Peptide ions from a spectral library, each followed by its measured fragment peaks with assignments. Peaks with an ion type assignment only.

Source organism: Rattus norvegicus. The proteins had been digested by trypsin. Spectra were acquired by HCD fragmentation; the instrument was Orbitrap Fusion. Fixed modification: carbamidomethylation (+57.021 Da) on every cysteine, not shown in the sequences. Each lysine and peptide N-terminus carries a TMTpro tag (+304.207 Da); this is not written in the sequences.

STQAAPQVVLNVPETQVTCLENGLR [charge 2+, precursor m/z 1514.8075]
175.119 11 y1+
226.119 19 int PQ
227.103 4 int PE
305.214 14 intact tag
325.187 21 int PQV
327.203 3 int QVV
345.225 6 y3+
364.251 7 a1+
392.246 28 b1+
424.255 11 int PQVV
442.241 6 y4-NH3+
459.267 13 y4+
465.299 5 a2+
475.283 3 b2-H2O+
493.294 20 b2+
537.340 4 int PQVVL
588.310 5 y5+
593.358 13 a3+
603.342 7 b3-H2O+
621.352 63 b3+
651.381 3 int PQVVLN
664.395 15 a4+
692.389 100 b4+
701.393 4 y6+
735.432 14 a5+
745.415 5 b5-H2O+
763.426 97 b5+
960.542 4 a7+
962.470 7 y8+
988.538 12 b7+
1087.604 9 b8+
1088.607 10 b8+ isotope
1186.672 5 b9+
1290.649 5 y11+
1291.646 9 y11+ isotope
1499.722 3 y13-NH3+
1516.740 16 y13+
1517.741 24 y13+ isotope
Confidence: 0.99

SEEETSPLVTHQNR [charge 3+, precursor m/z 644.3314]
157.097 6 int SP-CO
167.082 5 int SP-H2O
175.119 19 y1+
183.149 55 int PL-CO
185.092 9 int SP
211.144 40 int PL
239.114 14 int TH
241.082 13 int EE-H2O
259.093 7 int EE
266.125 9 int HQ
272.135 7 y2-NH3+
277.643 20 y4++
289.162 13 y2+
298.176 8 int SPL
305.214 9 intact tag
310.213 10 int PLV
328.167 17 y5++
367.173 8 int THQ
377.702 9 y6++
392.247 23 b1+
400.194 9 y3-NH3+
417.221 29 y3+
434.243 6 y7++
482.770 21 y8++
493.294 6 a2+
503.279 5 b2-H2O+
521.289 59 b2+
537.253 10 y4-NH3+
554.280 48 y4+
622.337 15 a3+
632.321 7 b3-H2O+
638.301 9 y5-NH3+
650.332 99 b3+
655.327 100 y5+
751.380 14 a4+
754.396 69 y6+
779.375 70 b4+
852.427 5 a5+
862.412 21 b5-H2O+
867.480 29 y7+
880.422 23 b5+
939.459 9 a6+
947.509 8 y8-NH3+
949.443 32 b6-H2O+
964.533 72 y8+
967.454 30 b6+
1051.565 14 y9+
1152.613 5 y10+
1153.614 6 y10+ isotope
Confidence: 0.99

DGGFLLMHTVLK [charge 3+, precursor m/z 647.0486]
120.081 15 imm(F)
173.128 6 int TV-CO
201.123 5 int TV
221.103 8 int HT-H2O
239.114 22 int HT
241.112 6 int MH-CO
269.107 18 int MH
305.214 14 intact tag
338.182 4 int HTV
352.144 7 int MHT-H2O
370.154 6 int MHT
420.241 17 b1+
442.288 19 y5-H2O++
451.292 7 y5++
451.320 70 y1+
477.263 5 b2+
534.284 23 b3+
564.404 71 y2+
588.313 10 b8++
629.832 20 b9-H2O++
638.837 7 b9++
653.358 17 a4+
663.472 42 y3+
679.367 4 b10-H2O++
679.868 4 b10-H2O++ isotope
681.353 87 b4+
746.509 6 y4-H2O+
764.520 39 y4+
766.441 14 a5+
794.436 100 b5+
879.525 9 a6+
883.568 7 y5-H2O+
901.578 11 y5+
907.521 69 b6+
1032.618 4 y6+
1038.561 35 b7+
Confidence: 0.99